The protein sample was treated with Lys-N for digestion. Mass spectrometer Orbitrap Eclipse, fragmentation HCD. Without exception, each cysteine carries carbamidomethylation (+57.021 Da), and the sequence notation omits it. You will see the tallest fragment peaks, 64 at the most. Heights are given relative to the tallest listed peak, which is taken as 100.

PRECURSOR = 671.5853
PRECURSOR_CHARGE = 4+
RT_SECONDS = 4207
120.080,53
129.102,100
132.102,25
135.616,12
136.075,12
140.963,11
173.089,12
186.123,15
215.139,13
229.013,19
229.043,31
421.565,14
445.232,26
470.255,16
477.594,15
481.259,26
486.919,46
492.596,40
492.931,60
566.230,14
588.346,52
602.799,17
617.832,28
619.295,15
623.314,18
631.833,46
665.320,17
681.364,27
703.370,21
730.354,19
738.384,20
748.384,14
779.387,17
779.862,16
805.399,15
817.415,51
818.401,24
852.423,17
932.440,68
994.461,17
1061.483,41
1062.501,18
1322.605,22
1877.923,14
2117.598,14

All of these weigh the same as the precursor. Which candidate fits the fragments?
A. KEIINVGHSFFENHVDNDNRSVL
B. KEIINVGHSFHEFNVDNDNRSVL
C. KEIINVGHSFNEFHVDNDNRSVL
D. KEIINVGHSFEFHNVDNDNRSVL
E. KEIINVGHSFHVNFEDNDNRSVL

E

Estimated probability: 99%
Marked peaks: [(120.080, "imm F"), (132.102, "y1"), (421.565, "b11(3+)"), (481.259, "b9-17(2+)"), (492.596, "b13(3+)"), (492.931, "b13(3+) 13C"), (588.346, "y5"), (623.314, "b11-17(2+)"), (631.833, "b11(2+)"), (681.364, "b12(2+)"), (703.370, "y6"), (738.384, "b13(2+)"), (779.862, "y13(2+)"), (817.415, "y7"), (818.401, "b21(3+)"), (852.423, "y22(3+)"), (932.440, "y8"), (1061.483, "y9"), (1322.605, "y11")]